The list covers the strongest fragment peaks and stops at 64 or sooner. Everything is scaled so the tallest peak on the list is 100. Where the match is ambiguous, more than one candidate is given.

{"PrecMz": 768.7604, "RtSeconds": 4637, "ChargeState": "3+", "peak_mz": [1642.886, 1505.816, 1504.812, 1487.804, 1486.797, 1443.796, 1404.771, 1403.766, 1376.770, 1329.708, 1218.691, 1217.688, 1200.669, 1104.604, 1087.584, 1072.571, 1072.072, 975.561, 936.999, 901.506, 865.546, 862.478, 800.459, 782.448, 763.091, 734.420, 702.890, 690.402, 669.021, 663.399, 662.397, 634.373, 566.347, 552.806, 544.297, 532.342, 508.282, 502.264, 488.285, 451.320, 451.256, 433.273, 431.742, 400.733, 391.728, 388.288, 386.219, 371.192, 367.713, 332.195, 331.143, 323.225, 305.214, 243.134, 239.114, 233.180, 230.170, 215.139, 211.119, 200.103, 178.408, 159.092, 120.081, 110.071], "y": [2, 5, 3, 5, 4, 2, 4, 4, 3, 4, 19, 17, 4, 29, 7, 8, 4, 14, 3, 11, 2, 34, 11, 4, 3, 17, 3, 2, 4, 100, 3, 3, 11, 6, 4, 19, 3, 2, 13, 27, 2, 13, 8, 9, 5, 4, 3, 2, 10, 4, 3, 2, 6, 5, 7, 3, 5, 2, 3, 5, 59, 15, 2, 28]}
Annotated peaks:
451.320 y(1) +K(tmtpro)
566.347 y(2) +D
663.399 y(3) +P
800.459 y(4) +H
400.733 y(4) 2+
901.506 y(5) +T
451.256 y(5) 2+
1087.584 y(6) +W
544.297 y(6) 2+
1200.669 y(7) +L
1329.708 y(8) +E
433.273 b(1) +(tmtpro)-Q
532.342 b(2) +V
734.420 b(4) +MA
862.478 b(5) +Q
975.561 b(6) +I
1104.604 b(7) +E
1217.688 b(8) +L
1403.766 b(9) +W
1504.812 b(10) +T
782.448 y(4)-H2O
391.728 y(4)-H2O 2+
1486.797 b(10)-H2O
763.091 prec-NH3 3+
200.103 internal-AQ
211.119 internal-TH-CO
215.139 internal-IE-CO
239.114 internal-TH
243.134 internal-IE
331.143 internal-MAQ
371.192 internal-QIE
110.071 Imm-H
159.092 Imm-W
305.214 intact tag
1218.691 b(8) 13C
1404.771 b(9) 13C
1487.804 b(10)-H2O 13C
1505.816 b(10) 13C
Candidate sequences:
1. (tmtpro)-QVMAQIELWTHPDK(tmtpro): confident
PTMs: a TMTpro tag on the N-terminus and a TMTpro tag on K14
Calculated monoisotopic mass: 2303.2593 Da
Matched intensity: 74%
Bond coverage: 12 of 13
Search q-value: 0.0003
Measured neutral mass: 2303.259 Da
Cleavage: one end was not made by the enzyme
Residues whose order the peaks leave open: M3-A4

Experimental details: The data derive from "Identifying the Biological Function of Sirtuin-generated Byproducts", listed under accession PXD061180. Species sampled: Homo sapiens. Sample details: strain: HCT116; material: cell lysate; extract: soluble fraction after 48-58 °C heat gradient; multiplexed treatments: water control, O-acetyl-ADP-ribose, ADP-ribose, nicotinamide, NAD, AMP (1 mM each). Proteolytic enzyme: trypsin. Instrument used: Orbitrap Fusion Lumos. Fragmentation used: HCD.